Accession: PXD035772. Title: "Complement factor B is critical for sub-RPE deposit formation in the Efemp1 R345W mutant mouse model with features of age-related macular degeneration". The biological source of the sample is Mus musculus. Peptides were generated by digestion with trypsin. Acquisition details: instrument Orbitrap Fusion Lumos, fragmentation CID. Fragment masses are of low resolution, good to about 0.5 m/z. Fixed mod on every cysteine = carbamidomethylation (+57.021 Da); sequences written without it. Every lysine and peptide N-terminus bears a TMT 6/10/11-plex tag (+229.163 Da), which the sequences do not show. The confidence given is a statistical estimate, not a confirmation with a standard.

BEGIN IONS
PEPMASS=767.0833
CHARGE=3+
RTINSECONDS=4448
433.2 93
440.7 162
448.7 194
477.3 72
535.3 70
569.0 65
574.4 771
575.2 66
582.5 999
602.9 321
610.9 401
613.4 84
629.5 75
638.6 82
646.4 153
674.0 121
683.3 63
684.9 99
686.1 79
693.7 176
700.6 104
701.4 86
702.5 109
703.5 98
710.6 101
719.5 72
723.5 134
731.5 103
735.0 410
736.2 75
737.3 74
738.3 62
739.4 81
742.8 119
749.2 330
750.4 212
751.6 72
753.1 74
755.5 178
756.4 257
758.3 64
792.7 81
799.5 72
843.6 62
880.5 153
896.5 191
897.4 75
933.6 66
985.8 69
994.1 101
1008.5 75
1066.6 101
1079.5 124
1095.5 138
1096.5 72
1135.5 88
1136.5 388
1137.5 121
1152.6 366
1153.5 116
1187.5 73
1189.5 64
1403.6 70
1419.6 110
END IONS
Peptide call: VGPP[Oxidation]GPSGNAGPP[Oxidation]GPP[Oxidation]GPVGK - 65%; else other - 35%
Peak assignments:
ion	m/z
y10 2+	582.5
y11 2+	610.9
b11	1136.5
y7 2+	448.7
y7	896.5
y12 2+	646.4
b10	1079.5
b13 2+	674.0
b11 13C	1137.5
b14 2+	702.5
y9	1066.6
y2	433.2
b9	1008.5
y7 13C	897.4
y4	629.5
y6	799.5
y8 2+	477.3
b14	1403.6
b11 2+	569.0
y17-H2O 2+	843.6